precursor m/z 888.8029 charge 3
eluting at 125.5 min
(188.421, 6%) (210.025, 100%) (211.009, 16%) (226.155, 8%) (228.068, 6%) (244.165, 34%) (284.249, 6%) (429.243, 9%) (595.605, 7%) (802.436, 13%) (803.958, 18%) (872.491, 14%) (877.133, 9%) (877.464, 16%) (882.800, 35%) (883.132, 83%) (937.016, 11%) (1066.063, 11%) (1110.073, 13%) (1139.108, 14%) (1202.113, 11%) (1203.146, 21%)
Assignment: QMKFEQEHPLLASALRQLDGQPK [probable]
Calculated monoisotopic mass: 2663.3854 Da | Mass error: +0.6 ppm | Explained intensity: 61% | Neutral mass: 2663.387 Da | Order not shown by the fragments: Q1-M2, F4-Q6, P9-D19, G20-Q21, P22-K23
Fragment assignments:
| m/z | ion |
|---|---|
| 244.165 | y2 |
| 429.243 | y4 |
| 803.958 | y15^2 |
| 872.491 | y16^2 |
| 937.016 | y17^2 |
| 1139.108 | y20^2 |
| 1203.146 | y21^2 |
| 802.436 | y21^3 |
| 226.155 | y2-H2O |
| 1110.073 | b19-NH3^2 |
| 1202.113 | b21-H2O^2 |
| 882.800 | p-H2O^3 |
| 883.132 | p-NH3^3 |

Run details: Species in the dataset: Leishmania tarentolae and Trypanosoma cruzi cruzi. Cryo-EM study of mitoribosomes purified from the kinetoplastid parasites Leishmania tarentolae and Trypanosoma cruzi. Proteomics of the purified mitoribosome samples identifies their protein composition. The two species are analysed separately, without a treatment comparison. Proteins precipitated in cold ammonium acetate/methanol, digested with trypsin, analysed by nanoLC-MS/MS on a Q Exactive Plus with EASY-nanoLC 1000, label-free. Digestion enzyme: trypsin.